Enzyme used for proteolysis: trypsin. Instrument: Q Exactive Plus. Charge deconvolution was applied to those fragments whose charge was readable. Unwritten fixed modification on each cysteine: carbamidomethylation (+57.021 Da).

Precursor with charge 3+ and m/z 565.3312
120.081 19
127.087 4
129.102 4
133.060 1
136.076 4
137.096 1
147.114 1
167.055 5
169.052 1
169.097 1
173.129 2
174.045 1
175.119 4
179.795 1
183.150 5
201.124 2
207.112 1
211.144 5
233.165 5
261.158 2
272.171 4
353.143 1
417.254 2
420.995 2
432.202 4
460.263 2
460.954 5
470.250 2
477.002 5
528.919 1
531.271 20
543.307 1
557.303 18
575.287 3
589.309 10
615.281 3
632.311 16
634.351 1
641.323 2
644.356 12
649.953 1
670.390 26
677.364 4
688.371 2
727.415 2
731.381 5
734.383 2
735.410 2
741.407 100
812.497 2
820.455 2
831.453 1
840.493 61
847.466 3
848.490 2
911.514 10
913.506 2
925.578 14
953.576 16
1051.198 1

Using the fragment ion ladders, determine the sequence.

For precursor m/z 565.3312 and charge 3+: neutral mass 1692.972 Da.

With water plus a proton (19.018) as the starting point, the y ladder from the C-terminus reads:
y1 175.119: +156.101 = R
y2 272.171: +97.052 = P
y3 432.202: +160.031 = C(+57.02)
y4 531.271: +99.069 = V
y5 644.356: +113.085 = L/I
y6 741.407: +97.051 = P
y8 911.514: +170.107 = a gap that may be A + V, or G + L/I (this step gives no order)
What is left from the last y ion to MH+: 782.47 = a gap, not read here

b ladder (N-terminus first), start = proton (1.007):
b(n) 557.303: +556.296 = a gap, not read here
b(n) 670.390: +113.087 = L/I
b(n) 840.493: +170.103 = a gap that may be A + V, or G + L/I (this step gives no order)
b(n) 953.576: +113.083 = L/I

Given the precursor mass, the b ion at 670.390 and the y ion at 911.514 break bonds that are 113.08 apart: L/I
Given the precursor mass, the b ion at 840.493 and the y ion at 911.514 break bonds that are 57.02 apart: G

Reading, N- to C-terminus: {556.296}LLGLPLVCPR (unresolved stretches are given as masses). Leu and Ile weigh the same, so both are written L.

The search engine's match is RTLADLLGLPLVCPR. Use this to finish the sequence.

Gap 556.296 -> RTLAD (556.297)
Total: 1692.971 Da calculated, 1692.972 Da from the precursor.

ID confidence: 99%
Ions assigned:
741.407 y6
840.493 b8
670.390 b6
531.271 y4
557.303 b5
953.576 b9
925.578 a9
644.356 y5
911.514 y8
183.150 int. LP-CO
211.144 int. LP
175.119 y1
432.202 y3
272.171 y2
812.497 a8